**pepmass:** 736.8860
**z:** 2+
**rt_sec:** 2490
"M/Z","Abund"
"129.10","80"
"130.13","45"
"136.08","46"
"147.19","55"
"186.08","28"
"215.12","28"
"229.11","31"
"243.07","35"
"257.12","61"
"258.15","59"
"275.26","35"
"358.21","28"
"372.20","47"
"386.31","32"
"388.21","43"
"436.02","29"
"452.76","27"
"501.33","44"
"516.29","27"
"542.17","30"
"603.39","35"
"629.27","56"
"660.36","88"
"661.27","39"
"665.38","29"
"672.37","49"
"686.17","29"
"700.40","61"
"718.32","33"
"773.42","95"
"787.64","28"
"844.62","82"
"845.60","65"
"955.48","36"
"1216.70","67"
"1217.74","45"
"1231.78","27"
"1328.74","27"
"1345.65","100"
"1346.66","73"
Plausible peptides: {"IED[Methyl]EQALGSQLQK": "55%", "IEDE[Methyl]QALGSQLQK": "30%"}
Protein: Myosin-7 (MYH7, P12883)
Measured neutral mass: 1471.757 Da
Fragment assignments under the best match: {"147.19": "y1", "275.26": "y2", "388.21": "y3", "516.29": "y4", "603.39": "y5", "660.36": "y6", "773.42": "y7", "844.62": "y8", "243.07": "b2", "372.20": "b3", "501.33": "b4", "629.27": "b5", "700.40": "b6", "129.10": "y1-H2O", "257.12": "y2-H2O", "215.12": "a2", "661.27": "y6 isotope"}

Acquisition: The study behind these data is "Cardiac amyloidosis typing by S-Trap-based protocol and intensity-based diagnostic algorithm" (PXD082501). The sample under study is from Homo sapiens. Sample conditions: material: endomyocardial biopsy, amyloid-rich microdissected area; clinical group: cardiac amyloidosis; extract: S-Trap tryptic digest. Peptides were produced with trypsin as the protease. Acquisition: HCD on Orbitrap Fusion. The fragment scans are low resolution (about ±0.5 m/z).